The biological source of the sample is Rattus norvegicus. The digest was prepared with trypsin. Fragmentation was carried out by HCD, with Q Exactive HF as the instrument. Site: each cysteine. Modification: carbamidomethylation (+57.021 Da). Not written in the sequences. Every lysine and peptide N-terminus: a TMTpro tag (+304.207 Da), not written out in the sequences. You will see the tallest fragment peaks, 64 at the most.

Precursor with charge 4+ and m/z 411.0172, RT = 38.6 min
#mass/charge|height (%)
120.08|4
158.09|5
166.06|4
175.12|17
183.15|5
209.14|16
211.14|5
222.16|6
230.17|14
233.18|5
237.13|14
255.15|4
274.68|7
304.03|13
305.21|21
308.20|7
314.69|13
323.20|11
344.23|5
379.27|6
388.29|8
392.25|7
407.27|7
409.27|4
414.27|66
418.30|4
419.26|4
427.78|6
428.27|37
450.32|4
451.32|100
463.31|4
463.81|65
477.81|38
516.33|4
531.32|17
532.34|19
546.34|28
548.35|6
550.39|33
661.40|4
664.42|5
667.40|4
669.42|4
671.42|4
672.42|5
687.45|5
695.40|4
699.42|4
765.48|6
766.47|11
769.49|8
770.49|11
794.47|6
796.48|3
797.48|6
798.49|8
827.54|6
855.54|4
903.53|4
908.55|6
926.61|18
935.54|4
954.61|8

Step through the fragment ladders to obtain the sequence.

The precursor, m/z 411.0172 with charge state 4+, has neutral mass 1640.040 Da.

y ions, from the C-terminus, starting at water plus a proton (19.018):
y1 451.32: +432.30 = K(+304.21)
y2 550.39: +99.07 = V
y3 687.45: +137.06 = H
From: last y ion; to: whole peptide (MH+); difference: 953.60 = a gap of unknown composition

b fragments, read from the N-terminus, starting with one proton (1.007):
b1 392.25: +391.24 = S with the terminal +304.21
b2 548.35: +156.10 = R
b 855.54: +307.19 = a gap of unknown composition
b 954.61: +99.07 = V
From the final b ion to the full peptide (MH+, water subtracted): 668.43 = a gap of unknown composition

Together the steps give SR(307.19 Da)VHVK, with each open stretch written as its mass.

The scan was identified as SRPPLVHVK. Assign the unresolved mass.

- PPL: calculated 307.190, observed 307.19
The whole peptide comes to 1640.038 Da, against 1640.040 measured.

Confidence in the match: very strong, 99%
Labelled peaks: 183.15 int(PL-CO), 209.14 int(VH-CO), 211.14 int(PL), 237.13 int(VH), 274.68 b(2)^2, 305.21 whole tag, 308.20 int(PPL), 314.69 b(3)-NH3^2, 323.20 b(3)^2, 344.23 y(3)^2, 392.25 b(1), 407.27 int(PPLV), 428.27 b(5)^2, 451.32 y(1), 477.81 b(6)^2, 531.32 b(2)-NH3, 546.34 b(7)^2, 548.35 b(2), 550.39 y(2), 687.45 y(3), 769.49 y(4)-NH3, 827.54 a(5), 855.54 b(5), 926.61 a(6), 954.61 b(6)